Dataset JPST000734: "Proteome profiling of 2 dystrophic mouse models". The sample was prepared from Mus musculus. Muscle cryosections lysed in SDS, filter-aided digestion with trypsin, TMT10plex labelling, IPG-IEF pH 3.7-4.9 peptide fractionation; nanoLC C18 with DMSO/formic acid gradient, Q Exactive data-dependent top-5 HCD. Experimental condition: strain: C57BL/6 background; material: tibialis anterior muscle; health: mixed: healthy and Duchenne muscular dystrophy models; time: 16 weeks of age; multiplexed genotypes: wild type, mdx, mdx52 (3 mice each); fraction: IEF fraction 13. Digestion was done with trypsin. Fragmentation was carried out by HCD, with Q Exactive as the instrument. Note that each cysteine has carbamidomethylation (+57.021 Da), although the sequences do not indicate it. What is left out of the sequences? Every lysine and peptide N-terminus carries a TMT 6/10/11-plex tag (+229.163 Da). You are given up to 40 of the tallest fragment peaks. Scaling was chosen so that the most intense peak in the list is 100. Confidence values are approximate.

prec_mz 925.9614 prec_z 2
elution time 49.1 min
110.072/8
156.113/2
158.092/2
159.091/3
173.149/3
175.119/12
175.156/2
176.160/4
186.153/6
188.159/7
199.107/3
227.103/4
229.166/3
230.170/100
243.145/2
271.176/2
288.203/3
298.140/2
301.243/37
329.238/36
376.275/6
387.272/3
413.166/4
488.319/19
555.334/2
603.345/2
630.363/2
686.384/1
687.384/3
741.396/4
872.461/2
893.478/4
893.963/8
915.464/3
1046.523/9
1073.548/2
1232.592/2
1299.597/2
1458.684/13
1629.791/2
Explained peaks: 175.119 -> y1, 288.203 -> y2, 387.272 -> y3, 488.319 -> y4, 603.345 -> y5, 329.238 -> b1, 555.334 -> b3, 741.396 -> b5, 915.464 -> b7, 158.092 -> y1-NH3, 271.176 -> y2-NH3, 686.384 -> y6-CH4SO, 872.461 -> y7-CH4SO, 1046.523 -> y9-CH4SO, 1232.592 -> y11-CH4SO, 1458.684 -> y13-CH4SO, 1299.597 -> b10-CH4SO, 301.243 -> a1, 893.963 -> precursor-CH4SO++, 298.140 -> int PEA, 413.166 -> int PEAN[Deamidated], 159.091 -> immonium W, 230.170 -> cleaved tag
Possible identities:
  VPEAN[Deamidated]SSWM[Oxidation]DTVIR, likely
  VPEAN[Deamidated]SSW[Oxidation]MDTVIR, unlikely
The doubt is over which residue is modified.
Source protein: Dihydrolipoyllysine-residue acetyltransferase component of pyruvate dehydrogenase complex, mitochondrial (Dlat, Q8BMF4)
Position in protein: 486-499
Taxon: Mus musculus
Neutral mass: 1849.908 Da